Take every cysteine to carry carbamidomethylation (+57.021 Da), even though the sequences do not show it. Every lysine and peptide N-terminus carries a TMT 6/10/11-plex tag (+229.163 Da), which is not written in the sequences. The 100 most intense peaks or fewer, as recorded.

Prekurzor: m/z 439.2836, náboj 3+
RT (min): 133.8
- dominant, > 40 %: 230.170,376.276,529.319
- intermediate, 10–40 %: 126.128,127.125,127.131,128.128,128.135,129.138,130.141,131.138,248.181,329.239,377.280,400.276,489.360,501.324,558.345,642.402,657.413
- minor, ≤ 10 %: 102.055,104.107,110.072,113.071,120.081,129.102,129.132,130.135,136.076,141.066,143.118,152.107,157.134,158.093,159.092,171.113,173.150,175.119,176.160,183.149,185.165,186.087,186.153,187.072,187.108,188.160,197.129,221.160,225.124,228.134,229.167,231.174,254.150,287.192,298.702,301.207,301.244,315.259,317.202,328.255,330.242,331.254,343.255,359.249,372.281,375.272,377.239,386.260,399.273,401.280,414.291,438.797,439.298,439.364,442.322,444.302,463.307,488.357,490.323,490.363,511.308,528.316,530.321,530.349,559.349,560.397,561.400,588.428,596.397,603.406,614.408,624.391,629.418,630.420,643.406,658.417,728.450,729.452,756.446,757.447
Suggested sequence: VAELNALK
ID confidence: near certain
Alternative assignments: nothing close
Chemical formula: C54[13C]8H108N12[15N]2O16
Monoisotopic mass: 1314.8277 Da
Precursor error: +1.0 ppm
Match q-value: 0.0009
Fragment assignments: 102.055 = immonium E; 126.128 = reporter; 127.125 = reporter; 127.131 = reporter; 128.128 = reporter; 128.135 = reporter; 129.132 = reporter; 129.138 = reporter; 130.135 = reporter; 130.141 = reporter; 131.138 = reporter; 158.093 = internal NA-CO; 186.087 = internal NA; 228.134 = internal LN; 230.170 = whole tag; 231.174 = whole tag M+1; 301.244 = a1; 329.239 = b1; 330.242 = b1 M+1; 359.249 = y1-NH3; 372.281 = a2; 376.276 = y1; 377.280 = y1 M+1; 400.276 = b2; 401.280 = b2 M+1; 489.360 = y2; 490.363 = y2 M+1; 501.324 = a3; 511.308 = b3-H2O; 529.319 = b3; 530.321 = b3 M+1; 560.397 = y3; 561.400 = y3 M+1; 614.408 = a4; 624.391 = b4-H2O; 642.402 = b4; 643.406 = b4 M+1; 657.413 = y4-NH3; 658.417 = p^2+; 728.450 = a5; 729.452 = a5 M+1; 756.446 = b5; 757.447 = b5 M+1

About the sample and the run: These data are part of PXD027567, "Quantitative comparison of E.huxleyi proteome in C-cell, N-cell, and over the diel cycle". This one is from Emiliania huxleyi. Peptides were generated by digestion with trypsin. Precursors were fragmented using HCD; instrument: Q Exactive HF.